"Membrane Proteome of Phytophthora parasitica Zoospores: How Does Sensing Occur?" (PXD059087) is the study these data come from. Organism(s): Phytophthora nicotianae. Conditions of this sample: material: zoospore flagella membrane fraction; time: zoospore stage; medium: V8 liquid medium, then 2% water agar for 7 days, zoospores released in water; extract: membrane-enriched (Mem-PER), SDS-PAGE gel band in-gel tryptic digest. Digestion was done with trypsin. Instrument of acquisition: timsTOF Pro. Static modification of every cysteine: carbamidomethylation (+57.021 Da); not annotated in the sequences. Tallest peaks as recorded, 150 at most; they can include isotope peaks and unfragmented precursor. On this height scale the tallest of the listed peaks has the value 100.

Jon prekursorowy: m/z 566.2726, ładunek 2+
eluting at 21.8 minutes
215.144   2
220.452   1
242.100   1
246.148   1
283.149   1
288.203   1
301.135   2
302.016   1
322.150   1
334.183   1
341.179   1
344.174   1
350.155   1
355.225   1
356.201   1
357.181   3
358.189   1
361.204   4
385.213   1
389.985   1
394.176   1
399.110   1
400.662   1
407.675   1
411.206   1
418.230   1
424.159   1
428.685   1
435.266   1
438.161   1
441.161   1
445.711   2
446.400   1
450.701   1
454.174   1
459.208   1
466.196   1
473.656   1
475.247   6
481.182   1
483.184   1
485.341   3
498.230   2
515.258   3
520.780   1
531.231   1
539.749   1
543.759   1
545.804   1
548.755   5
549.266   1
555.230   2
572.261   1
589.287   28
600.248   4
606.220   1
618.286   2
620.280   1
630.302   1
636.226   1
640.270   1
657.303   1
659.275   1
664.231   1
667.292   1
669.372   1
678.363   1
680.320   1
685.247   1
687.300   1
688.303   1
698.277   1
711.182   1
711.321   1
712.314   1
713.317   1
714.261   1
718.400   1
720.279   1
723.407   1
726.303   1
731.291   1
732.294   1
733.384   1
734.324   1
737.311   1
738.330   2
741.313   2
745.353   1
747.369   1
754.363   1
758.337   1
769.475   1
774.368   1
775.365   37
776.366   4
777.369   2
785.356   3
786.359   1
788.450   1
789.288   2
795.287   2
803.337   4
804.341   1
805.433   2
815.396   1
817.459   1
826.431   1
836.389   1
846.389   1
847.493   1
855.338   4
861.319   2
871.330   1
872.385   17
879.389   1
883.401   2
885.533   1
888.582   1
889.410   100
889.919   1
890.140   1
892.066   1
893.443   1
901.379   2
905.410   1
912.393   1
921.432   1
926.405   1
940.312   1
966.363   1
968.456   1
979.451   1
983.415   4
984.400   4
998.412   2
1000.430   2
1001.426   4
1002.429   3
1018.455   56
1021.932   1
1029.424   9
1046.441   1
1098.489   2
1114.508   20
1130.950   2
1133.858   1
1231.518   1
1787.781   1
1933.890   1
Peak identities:
215.144	a(2)
344.174	y(2)-NH3
357.181	b(3)
361.204	y(2)
475.247	y(3)
572.261	y(4)-NH3
589.287	y(4)
640.270	b(5)-NH3
657.303	b(5)
758.337	y(5)-NH3
775.365	y(5)
776.366	y(5)+i
777.369	y(5)+2i
872.385	y(6)-NH3
889.410	y(6)
1000.430	y(7)-H2O
1001.426	y(7)-NH3
1002.429	y(7)-NH3+i
1018.455	y(7)
Call: IENWNNWR
Estimated confidence: 0.99
PTMs: none; Formula: C51H70N16O14; Calculated mass: 1130.5257 Da; Intensity explained: 60%; Protein match: NADH dehydrogenase [ubiquinone] 1 beta subcomplex subunit 4 (AM588_10009628, W2FM91); Species: Phytophthora nicotianae; Cleavage: one end was not made by the enzyme; Residues the ladder does not order: W7-R8